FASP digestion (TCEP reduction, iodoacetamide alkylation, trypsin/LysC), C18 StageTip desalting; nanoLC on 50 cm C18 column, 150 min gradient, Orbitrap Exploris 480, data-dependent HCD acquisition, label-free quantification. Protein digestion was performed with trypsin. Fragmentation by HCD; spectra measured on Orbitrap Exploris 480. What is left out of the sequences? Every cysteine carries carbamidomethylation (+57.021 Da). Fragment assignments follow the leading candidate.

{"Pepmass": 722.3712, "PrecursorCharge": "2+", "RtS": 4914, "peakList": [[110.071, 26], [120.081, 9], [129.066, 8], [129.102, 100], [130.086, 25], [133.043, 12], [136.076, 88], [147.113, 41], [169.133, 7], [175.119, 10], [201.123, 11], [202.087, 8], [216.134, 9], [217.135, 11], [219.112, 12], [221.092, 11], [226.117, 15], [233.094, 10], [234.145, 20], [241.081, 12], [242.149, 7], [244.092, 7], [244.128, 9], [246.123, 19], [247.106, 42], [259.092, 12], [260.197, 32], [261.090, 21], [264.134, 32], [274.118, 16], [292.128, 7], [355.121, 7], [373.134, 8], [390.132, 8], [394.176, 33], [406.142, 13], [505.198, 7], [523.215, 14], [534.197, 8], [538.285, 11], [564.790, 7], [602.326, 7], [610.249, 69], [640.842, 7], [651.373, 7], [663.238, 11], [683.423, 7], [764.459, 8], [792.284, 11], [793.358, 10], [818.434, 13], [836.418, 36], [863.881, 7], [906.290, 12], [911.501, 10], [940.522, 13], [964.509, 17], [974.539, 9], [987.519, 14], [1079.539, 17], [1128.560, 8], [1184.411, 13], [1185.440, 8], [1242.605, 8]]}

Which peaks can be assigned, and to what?
147.113 y1 | 260.197 y2 | 538.285 y4 | 651.373 y5 | 764.459 y6 | 640.842 y11^2 | 221.092 b2 | 793.358 b7 | 129.102 y1-H2O | 130.086 y1-NH3 | 136.076 Imm-Y

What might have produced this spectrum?
1) YGEDSKLIYDLK, 99%
Another precursor seems to contribute: QYMEEENYDKIISECSK [z=3] - 234.145 y2 | 292.128 b2 | 394.176 y3 | 523.215 y4 | 610.249 y5 | 836.418 y7 | 964.509 y8 | 1079.539 y9 | 1242.605 y10